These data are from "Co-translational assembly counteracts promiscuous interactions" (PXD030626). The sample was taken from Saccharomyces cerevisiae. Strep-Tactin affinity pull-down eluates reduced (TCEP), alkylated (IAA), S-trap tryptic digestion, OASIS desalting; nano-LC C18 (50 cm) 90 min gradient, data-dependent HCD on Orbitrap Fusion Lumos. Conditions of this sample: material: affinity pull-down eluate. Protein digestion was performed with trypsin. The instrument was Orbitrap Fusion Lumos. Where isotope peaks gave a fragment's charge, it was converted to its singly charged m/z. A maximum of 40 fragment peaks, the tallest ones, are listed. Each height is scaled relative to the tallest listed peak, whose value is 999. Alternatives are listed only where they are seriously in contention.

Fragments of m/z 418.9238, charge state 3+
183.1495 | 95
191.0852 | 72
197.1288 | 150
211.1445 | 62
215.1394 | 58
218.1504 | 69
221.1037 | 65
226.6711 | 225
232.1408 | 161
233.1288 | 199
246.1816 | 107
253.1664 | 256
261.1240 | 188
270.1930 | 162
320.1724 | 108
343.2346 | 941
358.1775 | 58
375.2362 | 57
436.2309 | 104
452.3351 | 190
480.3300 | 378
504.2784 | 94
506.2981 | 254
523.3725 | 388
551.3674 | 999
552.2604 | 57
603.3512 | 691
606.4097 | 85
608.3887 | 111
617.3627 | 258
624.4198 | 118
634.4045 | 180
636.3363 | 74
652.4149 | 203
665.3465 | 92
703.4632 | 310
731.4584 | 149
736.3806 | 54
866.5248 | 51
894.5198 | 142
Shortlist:
1. LRPIATPYPVK, 0.99
Molecular formula: C60H99N15O14
Error: -0.0 ppm
Share of listed intensity explained: 74%
Protein: Acetyl-CoA carboxylase (ACC1, Q00955)
Residues: 1480-1490
Observed mass: 1253.750 Da
Peptide ends: one end was not made by the enzyme
Order not fixed by the main ion series: L1-R2, P3-I4, V10-K11
Explained peaks: 246.1816 is y2, 343.2346 is y3, 506.2981 is y4, 603.3512 is y5, 270.1930 is b2, 480.3300 is b4, 551.3674 is b5, 652.4149 is b6, 375.2362 is b7^2, 253.1664 is b2-17, 634.4045 is b6-18, 731.4584 is b7-18, 894.5198 is b8-18, 452.3351 is a4, 523.3725 is a5, 624.4198 is a6, 183.1495 is internal PI-28, 197.1288 is internal PV, 211.1445 is internal PI, 233.1288 is internal PY-28, 261.1240 is internal PY, 358.1775 is internal PYP